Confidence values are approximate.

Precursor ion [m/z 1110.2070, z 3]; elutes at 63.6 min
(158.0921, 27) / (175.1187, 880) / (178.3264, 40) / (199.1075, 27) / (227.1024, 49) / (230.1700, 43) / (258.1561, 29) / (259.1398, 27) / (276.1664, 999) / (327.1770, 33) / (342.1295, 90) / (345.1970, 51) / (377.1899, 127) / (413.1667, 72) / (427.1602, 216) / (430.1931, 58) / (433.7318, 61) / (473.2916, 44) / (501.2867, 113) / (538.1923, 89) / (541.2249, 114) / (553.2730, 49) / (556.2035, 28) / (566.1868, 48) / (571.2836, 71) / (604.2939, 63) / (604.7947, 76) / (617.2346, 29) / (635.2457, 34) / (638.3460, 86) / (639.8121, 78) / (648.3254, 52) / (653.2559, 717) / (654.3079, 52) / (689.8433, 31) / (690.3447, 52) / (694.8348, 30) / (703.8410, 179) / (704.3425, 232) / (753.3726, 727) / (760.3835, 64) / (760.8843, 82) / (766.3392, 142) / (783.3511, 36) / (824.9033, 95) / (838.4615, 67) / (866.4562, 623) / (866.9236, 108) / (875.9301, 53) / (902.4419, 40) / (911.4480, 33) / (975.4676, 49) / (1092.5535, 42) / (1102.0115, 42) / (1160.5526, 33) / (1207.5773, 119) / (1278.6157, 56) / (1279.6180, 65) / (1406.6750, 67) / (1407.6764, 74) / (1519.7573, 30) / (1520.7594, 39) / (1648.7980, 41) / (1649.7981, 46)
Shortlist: {"(+229.16)-DGVHDIPEDAQLETAENSSVIIIPEC(+47.98)TR": "probable"}
PTMs: a TMT 6/10/11-plex tag on the N-terminus and trioxidation on C26
Chemical formula: C136[13C]4H227N36[15N]O54S
Calculated mass: 3327.5979 Da
Precursor error: +0.4 ppm
Source protein: Titin (Ttn, A2ASS6)
Position in protein: 17645-17672
Organism: Mus musculus
Order not shown by the fragments: G2-V3, P7-E8, T14-E16, N17-I22
Annotated peaks:
175.1187	y1
276.1664	y2
427.1602	y3
556.2035	y4
653.2559	y5
766.3392	y6
690.3447	y12^2
345.1970	b1
501.2867	b3
638.3460	b4
753.3726	b5
377.1899	b5^2
866.4562	b6
433.7318	b6^2
1092.5535	b8
1207.5773	b9
604.2939	b9^2
1278.6157	b10
639.8121	b10^2
1406.6750	b11
703.8410	b11^2
1519.7573	b12
760.3835	b12^2
1648.7980	b13
824.9033	b13^2
975.4676	b16^2
158.0921	y1-NH3
258.1561	y2-H2O
259.1398	y2-NH3
538.1923	y4-H2O
635.2457	y5-H2O
1279.6180	y23-H2O^2
694.8348	b11-H2O^2
1160.5526	b20-NH3^2
473.2916	a3
838.4615	a6
199.1075	internal-PE-CO
227.1024	internal-PE
342.1295	internal-PED
413.1667	internal-PEDA
541.2249	internal-PEDAQ
654.3079	internal-PEDAQL
230.1700	tag ion
604.7947	b9^2 iso1
704.3425	b11^2 iso1
760.8843	b12^2 iso1
1407.6764	b11 iso1
1520.7594	b12 iso1
1649.7981	b13 iso1

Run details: The sample derives from Mus musculus. Sample conditions: strain: C57BL/6J; material: quadriceps muscle; extract: TiO2 phosphopeptide enrichment (acetyl-lysine flow-through); sex: female; mixed groups: young, aged, aged + Corylin, pooled reference. Proteins were digested with trypsin. Data acquired on Orbitrap Fusion Lumos.